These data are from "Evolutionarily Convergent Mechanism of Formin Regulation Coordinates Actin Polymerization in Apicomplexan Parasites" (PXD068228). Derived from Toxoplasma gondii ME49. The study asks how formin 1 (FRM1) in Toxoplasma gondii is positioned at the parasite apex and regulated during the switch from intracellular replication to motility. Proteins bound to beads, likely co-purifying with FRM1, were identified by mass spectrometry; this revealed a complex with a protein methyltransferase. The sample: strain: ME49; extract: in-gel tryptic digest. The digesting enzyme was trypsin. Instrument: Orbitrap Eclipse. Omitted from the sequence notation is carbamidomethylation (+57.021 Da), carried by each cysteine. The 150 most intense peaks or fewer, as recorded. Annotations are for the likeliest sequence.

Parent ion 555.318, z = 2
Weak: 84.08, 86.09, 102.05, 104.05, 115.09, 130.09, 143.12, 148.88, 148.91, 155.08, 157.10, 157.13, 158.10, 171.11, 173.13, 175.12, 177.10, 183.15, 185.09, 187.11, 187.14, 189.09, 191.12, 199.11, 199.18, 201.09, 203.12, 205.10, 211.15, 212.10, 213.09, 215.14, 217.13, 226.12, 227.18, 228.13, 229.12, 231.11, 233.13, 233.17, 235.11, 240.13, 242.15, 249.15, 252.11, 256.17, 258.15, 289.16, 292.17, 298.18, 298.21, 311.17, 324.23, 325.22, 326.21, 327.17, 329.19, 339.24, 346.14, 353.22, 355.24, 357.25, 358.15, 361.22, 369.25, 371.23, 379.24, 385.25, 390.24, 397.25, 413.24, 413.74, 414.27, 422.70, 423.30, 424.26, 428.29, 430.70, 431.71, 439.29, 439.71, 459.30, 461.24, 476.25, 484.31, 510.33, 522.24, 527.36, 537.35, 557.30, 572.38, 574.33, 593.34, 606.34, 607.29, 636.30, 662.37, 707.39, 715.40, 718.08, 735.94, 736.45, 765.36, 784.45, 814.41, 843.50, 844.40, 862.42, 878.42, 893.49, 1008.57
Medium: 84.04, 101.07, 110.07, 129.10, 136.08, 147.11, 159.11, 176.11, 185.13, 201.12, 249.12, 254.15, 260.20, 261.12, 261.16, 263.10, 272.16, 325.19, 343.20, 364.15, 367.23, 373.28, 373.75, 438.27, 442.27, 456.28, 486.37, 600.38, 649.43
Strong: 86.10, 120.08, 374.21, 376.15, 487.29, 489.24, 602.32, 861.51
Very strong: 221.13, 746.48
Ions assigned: 147.11: y1; 260.20: y2; 373.28: y3; 486.37: y4; 649.43: y5; 746.48: y6; 373.75: y6²⁺; 861.51: y7; 1008.57: y8; 249.12: b2; 364.15: b3; 129.10: y1-H2O; 130.09: y1-NH3; 843.50: y7-H2O; 231.11: b2-H2O; 346.14: b3-H2O; 221.13: a2; 185.09: DP-CO internal; 199.18: II-CO internal; 213.09: DP internal; 227.18: II internal; 233.13: PY-CO internal; 235.11: FD-CO internal; 261.12: PY internal; 263.10: FD internal; 374.21: PYI internal; 376.15: DPY internal; 390.24: YII internal; 487.29: PYII internal; 489.24: DPYI internal; 600.38: PYIII internal; 84.08: K-NH3 immonium; 86.10: L/I immonium; 120.08: F immonium; 136.08: Y immonium
Best candidate: TFDPYIIIK
How sure: 99%
Molecular formula: C55H84N10O14
Theoretical neutral mass: 1108.6168 Da
Explained intensity: 61%
Protein's organism: Toxoplasma gondii
Observed mass: 1108.621 Da
Residues whose order the peaks leave open: none